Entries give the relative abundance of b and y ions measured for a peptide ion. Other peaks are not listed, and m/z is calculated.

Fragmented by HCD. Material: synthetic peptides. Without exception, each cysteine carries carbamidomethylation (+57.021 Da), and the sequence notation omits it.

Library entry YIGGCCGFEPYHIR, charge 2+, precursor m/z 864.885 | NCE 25
175.12 <13>[y1] 288.20 <11>[y2] 685.38 <49>[y5] 726.81 <100>[y12²⁺] 783.35 <9>[y13²⁺]
814.42 <17>[y6] 1018.51 <19>[y8] 1044.39 <13>[b9] 1178.54 <14>[y9] 1441.57 <7>[b12]
1452.61 <37>[y12]

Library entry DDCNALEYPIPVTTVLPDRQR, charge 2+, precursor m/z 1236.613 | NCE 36
175.12 <34>[y1] 303.18 <32>[y2] 459.28 <60>[y3] 505.13 <23>[b4] 576.17 <100>[b5]
641.37 <25>[y11²⁺] 818.30 <18>[b7] 827.97 <55>[y14²⁺] 1121.59 <49>[y19²⁺] 1179.10 <26>[y20²⁺]

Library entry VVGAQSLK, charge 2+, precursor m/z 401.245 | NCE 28
147.11 <3>[y1] 199.14 <20>[b2] 256.17 <1>[b3] 260.20 <4>[y2] 347.23 <7>[y3]
351.71 <4>[y7²⁺] 475.29 <3>[y4] 546.32 <3>[y5] 603.35 <100>[y6] 702.41 <19>[y7]

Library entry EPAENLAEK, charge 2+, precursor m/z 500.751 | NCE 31
147.11 <68>[y1] 227.10 <8>[b2] 276.16 <33>[y2] 298.14 <3>[b3] 347.19 <71>[y3]
387.70 <16>[y7²⁺] 436.23 <49>[y8²⁺] 460.28 <39>[y4] 574.32 <97>[y5] 703.36 <56>[y6]
774.40 <100>[y7]

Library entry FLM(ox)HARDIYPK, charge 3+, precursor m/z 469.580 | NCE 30
147.11 <48>[y1] 244.17 <100>[y2] 261.16 <14>[b2] 407.23 <11>[y3] 431.74 <7>[y7²⁺]
444.21 <44>[b7²⁺] 500.27 <36>[y8²⁺] 500.76 <37>[b8²⁺] 573.79 <44>[y9²⁺] 630.33 <33>[y10²⁺]

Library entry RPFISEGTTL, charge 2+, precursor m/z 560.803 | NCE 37
132.10 <81>[y1] 233.15 <97>[y2] 401.23 <21>[b3] 514.31 <41>[b4] 601.35 <38>[b5]
730.39 <80>[b6] 787.41 <100>[b7] 888.46 <59>[b8] 989.51 <16>[b9]

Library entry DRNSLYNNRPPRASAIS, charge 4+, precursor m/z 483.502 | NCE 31
106.05 <33>[y1] 219.13 <1>[y2] 237.11 <1>[b4²⁺] 272.14 <1>[b2] 386.18 <3>[b3]
473.21 <22>[b4] 495.26 <1>[b12³⁺] 534.80 <3>[y10²⁺] 547.95 <11>[b14³⁺] 567.28 <4>[b9²⁺]
571.62 <100>[b15³⁺] 586.29 <13>[b5] 591.82 <28>[y11²⁺] 609.32 <59>[b16³⁺] 673.35 <41>[y12²⁺]
729.89 <1>[y13²⁺] 777.90 <1>[b13²⁺] 798.45 <2>[y8] 856.93 <3>[b15²⁺]

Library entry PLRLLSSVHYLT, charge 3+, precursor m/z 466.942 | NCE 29
120.07 <13>[y1] 184.13 <1>[b3²⁺] 211.14 <1>[b2] 233.15 <8>[y2] 240.67 <2>[b4²⁺]
297.21 <5>[b5²⁺] 340.73 <2>[b6²⁺] 367.25 <2>[b3] 384.24 <2>[b7²⁺] 396.21 <1>[y3]
433.78 <4>[b8²⁺] 480.33 <4>[b4] 502.31 <100>[b9²⁺] 533.27 <2>[y4] 583.84 <23>[b10²⁺]
593.41 <3>[b5] 594.84 <2>[y10²⁺] 632.34 <1>[y5] 640.38 <2>[b11²⁺] 651.38 <6>[y11²⁺]
680.45 <1>[b6] 719.37 <1>[y6] 767.48 <5>[b7] 806.40 <3>[y7] 866.55 <39>[b8]
1003.60 <2>[b9]

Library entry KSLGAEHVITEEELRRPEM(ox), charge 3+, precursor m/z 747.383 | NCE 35
166.05 <61>[y1] 216.13 <61>[b2] 295.10 <9>[y2] 329.22 <28>[b3] 362.19 <40>[b7²⁺]
386.24 <12>[b4] 392.15 <23>[y3] 409.22 <46>[y6²⁺] 411.73 <11>[b8²⁺] 457.28 <13>[b5]
468.27 <5>[b9²⁺] 473.74 <16>[y7²⁺] 538.26 <28>[y8²⁺] 548.25 <14>[y4] 583.31 <6>[b11²⁺]
586.32 <23>[b6] 602.78 <6>[y9²⁺] 653.31 <20>[y10²⁺] 704.35 <8>[y5] 709.85 <52>[y11²⁺]
723.38 <34>[b7] 759.39 <47>[y12²⁺] 817.43 <20>[y6] 822.45 <21>[b8] 827.91 <61>[y13²⁺]
846.95 <8>[b15²⁺] 892.44 <38>[y14²⁺] 927.95 <21>[y15²⁺] 956.47 <100>[y16²⁺] 1013.01 <52>[y17²⁺]
1056.52 <86>[y18²⁺]

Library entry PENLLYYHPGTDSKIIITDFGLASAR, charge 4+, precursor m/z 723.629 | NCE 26
175.12 <5>[y1] 227.10 <17>[b2] 333.19 <3>[y3] 341.15 <8>[b3] 361.20 <1>[y7²⁺]
404.23 <8>[y4] 454.23 <5>[b4] 469.24 <1>[y9²⁺] 515.75 <9>[b8²⁺] 517.31 <4>[y5]
525.78 <1>[y10²⁺] 539.26 <1>[b14³⁺] 567.31 <3>[b5] 574.33 <19>[y6] 576.96 <4>[b15³⁺]
614.65 <7>[b16³⁺] 621.34 <6>[y18³⁺] 652.35 <4>[b17³⁺] 667.03 <1>[y19³⁺] 686.03 <1>[b18³⁺]
700.83 <1>[b12²⁺] 721.40 <16>[y7] 724.37 <100>[b19³⁺] 730.38 <4>[b6] 746.43 <4>[y14²⁺]
773.39 <2>[b20³⁺] 775.73 <5>[y21³⁺] 792.40 <2>[b21³⁺] 808.39 <6>[b14²⁺] 813.43 <5>[y22³⁺]
830.10 <1>[b22³⁺] 836.43 <15>[y8] 851.12 <2>[y23³⁺] 864.93 <5>[b15²⁺] 882.98 <2>[y17²⁺]
889.14 <9>[y24³⁺] 893.44 <7>[b7] 921.48 <3>[b16²⁺] 931.50 <23>[y18²⁺] 932.15 <6>[y25³⁺]
937.47 <29>[y9] 1030.50 <6>[b8] 1050.56 <14>[y10] 1081.57 <1>[y20²⁺] 1163.10 <1>[y21²⁺]
1163.64 <4>[y11] 1219.64 <1>[y22²⁺] 1276.73 <2>[y12] 1400.65 <1>[b12]